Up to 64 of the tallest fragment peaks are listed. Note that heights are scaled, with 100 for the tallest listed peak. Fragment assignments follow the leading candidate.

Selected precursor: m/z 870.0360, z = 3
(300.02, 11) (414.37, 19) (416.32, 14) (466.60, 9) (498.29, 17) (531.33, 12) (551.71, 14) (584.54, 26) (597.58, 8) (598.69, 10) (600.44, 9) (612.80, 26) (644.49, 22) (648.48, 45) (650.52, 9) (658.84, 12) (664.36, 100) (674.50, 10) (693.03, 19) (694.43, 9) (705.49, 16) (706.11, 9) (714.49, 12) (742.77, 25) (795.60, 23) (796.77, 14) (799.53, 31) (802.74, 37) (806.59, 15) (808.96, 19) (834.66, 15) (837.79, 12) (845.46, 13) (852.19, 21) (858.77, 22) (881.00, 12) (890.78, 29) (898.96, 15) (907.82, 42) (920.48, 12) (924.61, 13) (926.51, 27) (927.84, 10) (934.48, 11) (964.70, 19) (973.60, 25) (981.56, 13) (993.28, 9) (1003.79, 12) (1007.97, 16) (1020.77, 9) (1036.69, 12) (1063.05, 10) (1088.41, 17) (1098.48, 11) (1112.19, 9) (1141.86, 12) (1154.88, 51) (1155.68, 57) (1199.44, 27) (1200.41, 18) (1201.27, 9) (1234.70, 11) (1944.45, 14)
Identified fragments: y6 664.36 | y7 +M 795.60 | y8 +M 926.51 | y11 +GSE 1199.44 | y11++ 600.44 | y15++ 799.53 | y20+++ 714.49 | y22++ +PA 1154.88 | y23+++ +D 808.96 | b3 +SPD 300.02 | b14++ 705.49 | b18++ 907.82 | y7 isotope 796.77 | y11 isotope 1200.41
Suggested sequence: SPDPAQSEAKPDADGSEMMPGM(ox)MGR
Chance of being right: 0.35
Next best: SPDPAQSEAKPDADGSEMMPGMM(ox)GR - 0.30; SPDPAQSEAKPDADGSEMM(ox)PGMMGR - 0.15; anything else - 0.20

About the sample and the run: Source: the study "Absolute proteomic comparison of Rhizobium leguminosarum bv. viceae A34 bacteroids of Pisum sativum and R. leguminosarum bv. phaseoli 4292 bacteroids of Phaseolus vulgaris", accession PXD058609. Recorded for this sample: material: root nodule bacteroids. Digestion protease: trypsin. Which instrument and fragmentation? LTQ Orbitrap and CID. Expect fragment mass errors of up to 0.5 m/z.